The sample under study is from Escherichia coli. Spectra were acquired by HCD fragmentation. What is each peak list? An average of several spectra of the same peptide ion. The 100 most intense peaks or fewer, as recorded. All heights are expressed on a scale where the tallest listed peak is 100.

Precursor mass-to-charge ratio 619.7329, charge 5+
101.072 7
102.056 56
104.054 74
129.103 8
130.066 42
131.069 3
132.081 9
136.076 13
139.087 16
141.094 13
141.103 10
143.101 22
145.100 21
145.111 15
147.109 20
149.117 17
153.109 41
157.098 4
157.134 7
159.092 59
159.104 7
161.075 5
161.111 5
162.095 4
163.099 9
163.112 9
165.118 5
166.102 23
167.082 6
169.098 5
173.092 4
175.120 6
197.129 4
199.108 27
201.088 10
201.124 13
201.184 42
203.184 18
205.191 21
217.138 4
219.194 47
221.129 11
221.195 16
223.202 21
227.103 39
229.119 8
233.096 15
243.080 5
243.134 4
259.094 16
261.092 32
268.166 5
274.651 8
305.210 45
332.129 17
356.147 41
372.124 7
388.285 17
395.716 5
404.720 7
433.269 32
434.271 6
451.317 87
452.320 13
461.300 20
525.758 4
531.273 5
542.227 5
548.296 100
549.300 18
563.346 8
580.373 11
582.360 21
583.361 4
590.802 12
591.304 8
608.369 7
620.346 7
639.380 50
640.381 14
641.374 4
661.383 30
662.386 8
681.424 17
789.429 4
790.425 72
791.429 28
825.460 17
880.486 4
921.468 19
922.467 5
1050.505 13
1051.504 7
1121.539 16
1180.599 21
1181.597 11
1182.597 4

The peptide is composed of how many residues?
18 residues.

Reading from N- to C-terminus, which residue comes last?
Lysine, symbol K.

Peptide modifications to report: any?
Yes, as follows: an iTRAQ 8-plex tag on the N-terminus, an iTRAQ 8-plex tag on K11 and an iTRAQ 8-plex tag on K18.

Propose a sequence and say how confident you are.
(+304.21)-QDLEMEALTFK(+304.21)PEEWGMK(+304.21)
Estimated confidence: 0.99

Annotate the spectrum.
| m/z | ion |
|---|---|
| 451.317 | y1 |
| 582.360 | y2 |
| 639.380 | y3 |
| 825.460 | y4 |
| 1180.599 | y7 |
| 590.802 | y7 2+ |
| 880.486 | y9 2+ |
| 433.269 | b1 |
| 548.296 | b2 |
| 661.383 | b3 |
| 790.425 | b4 |
| 921.468 | b5 |
| 1050.505 | b6 |
| 1121.539 | b7 |
| 404.720 | y4-NH3 2+ |
| 531.273 | b2-NH3 |
| 332.129 | int MEA |
| 356.147 | int PEE |
| 542.227 | int PEEW |
| 681.424 | int TFK(+304.21) |
| 101.072 | imm(Q) |
| 102.056 | imm(E) |
| 104.054 | imm(M) |
| 159.092 | imm(W) |
| 305.210 | tag ion |
| 434.271 | b1 iso1 |
| 452.320 | y1 iso1 |
| 549.300 | b2 iso1 |
| 583.361 | y2 iso1 |
| 591.304 | y7 2+ iso1 |
| 640.381 | y3 iso1 |
| 641.374 | y3 iso2 |
| 662.386 | b3 iso1 |
| 791.429 | b4 iso1 |
| 922.467 | b5 iso1 |
| 1051.504 | b6 iso1 |
| 1181.597 | y7 iso1 |
| 1182.597 | y7 iso2 |

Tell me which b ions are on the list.
b1, b2, b3, b4, b5, b6 and b7.